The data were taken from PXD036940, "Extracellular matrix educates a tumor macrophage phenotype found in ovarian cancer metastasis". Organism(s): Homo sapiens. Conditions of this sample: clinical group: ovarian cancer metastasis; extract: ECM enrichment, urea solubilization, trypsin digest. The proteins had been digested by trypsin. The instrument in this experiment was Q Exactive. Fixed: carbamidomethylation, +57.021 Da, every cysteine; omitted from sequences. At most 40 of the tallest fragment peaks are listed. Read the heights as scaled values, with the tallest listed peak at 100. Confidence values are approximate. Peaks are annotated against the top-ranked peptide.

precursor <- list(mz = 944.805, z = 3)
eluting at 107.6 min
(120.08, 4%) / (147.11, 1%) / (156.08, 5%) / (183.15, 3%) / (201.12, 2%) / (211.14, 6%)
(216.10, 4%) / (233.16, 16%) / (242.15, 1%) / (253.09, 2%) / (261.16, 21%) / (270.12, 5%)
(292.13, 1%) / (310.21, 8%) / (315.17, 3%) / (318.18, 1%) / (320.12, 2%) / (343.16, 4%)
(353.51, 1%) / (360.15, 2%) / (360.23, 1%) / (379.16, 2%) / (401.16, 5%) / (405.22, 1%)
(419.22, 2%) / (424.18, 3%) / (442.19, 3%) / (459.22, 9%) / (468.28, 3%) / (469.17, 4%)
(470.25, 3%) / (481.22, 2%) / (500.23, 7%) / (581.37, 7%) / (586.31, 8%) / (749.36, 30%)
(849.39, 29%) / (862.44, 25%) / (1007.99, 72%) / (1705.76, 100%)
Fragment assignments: 1705.76 -> y14; 1007.99 -> y17++; 849.39 -> y7; 261.16 -> b2; 233.16 -> a2; 310.21 -> int(VPI); 500.23 -> y4; 211.14 -> int(PI); 156.08 -> y1; 401.16 -> y3; 270.12 -> y2; 120.08 -> imm(F); 216.10 -> int(SQ); 315.17 -> int(SQV); 183.15 -> int(PI-CO); 253.09 -> y2-NH3; 360.15 -> int(GSSQ); 360.23 -> b3
Ranking: {"IFVGSSQVPIVFENTDLHSYVVMNH": 0.90}
Mods: none
Formula: C129H194N32O38S
Theoretical neutral mass: 2831.3953 Da
Matched intensity: 72%
Cleavages seen: 9 of 24
Observed mass: 2831.393 Da
Peptide ends: one end was not made by the enzyme